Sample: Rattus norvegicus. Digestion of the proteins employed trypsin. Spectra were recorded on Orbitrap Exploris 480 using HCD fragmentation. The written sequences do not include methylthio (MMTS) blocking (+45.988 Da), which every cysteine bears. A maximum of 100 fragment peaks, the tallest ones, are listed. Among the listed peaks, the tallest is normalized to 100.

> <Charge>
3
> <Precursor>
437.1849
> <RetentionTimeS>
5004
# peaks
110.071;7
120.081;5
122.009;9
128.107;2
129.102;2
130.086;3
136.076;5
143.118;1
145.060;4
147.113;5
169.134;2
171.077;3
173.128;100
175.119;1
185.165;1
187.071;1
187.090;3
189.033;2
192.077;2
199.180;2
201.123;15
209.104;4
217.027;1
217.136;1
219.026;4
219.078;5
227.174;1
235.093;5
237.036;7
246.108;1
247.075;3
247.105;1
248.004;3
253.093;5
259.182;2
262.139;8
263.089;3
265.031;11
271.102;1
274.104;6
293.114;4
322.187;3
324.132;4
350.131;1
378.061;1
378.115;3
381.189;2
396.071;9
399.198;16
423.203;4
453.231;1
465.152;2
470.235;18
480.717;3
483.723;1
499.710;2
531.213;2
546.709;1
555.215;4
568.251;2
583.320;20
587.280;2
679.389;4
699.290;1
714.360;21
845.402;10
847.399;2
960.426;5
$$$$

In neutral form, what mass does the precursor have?
Taking the proton mass 1.00728 off the m/z and then multiplying by 3 gives 1308.533 Da.

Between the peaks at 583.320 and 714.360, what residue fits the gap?
The residue matching the gap of 131.040 is methionine (M), residue mass 131.040.

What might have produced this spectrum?
SLCDMMLAHDK
Certainty: almost certain, 99%

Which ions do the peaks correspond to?
- 173.128: a(2)
- 714.360: y(6)
- 583.320: y(5)
- 470.235: y(4)
- 399.198: y(3)
- 201.123: b(2)
- 265.031: internal CD
- 845.402: y(7)
- 396.071: internal CDM
- 262.139: y(2)
- 237.036: internal CD-CO
- 110.071: immonium H
- 147.113: y(1)
- 235.093: internal LC-CO
- 960.426: y(8)
- 219.078: internal DM-CO
- 253.093: internal HD
- 209.104: internal AH
- 423.203: y(7)++
- 555.215: y(9)++
- 324.132: internal AHD
- 130.086: y(1)-NH3
- 247.075: internal DM
- 322.187: internal LAH
- 263.089: internal LC
- 378.115: internal LCD
- 480.717: y(8)++
- 129.102: y(1)-H2O
- 465.152: b(4)
- 381.189: y(3)-H2O

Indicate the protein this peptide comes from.
Steroid 17-alpha-hydroxylase/17,20 lyase (Cyp17a1, P11715), residues 151 to 161.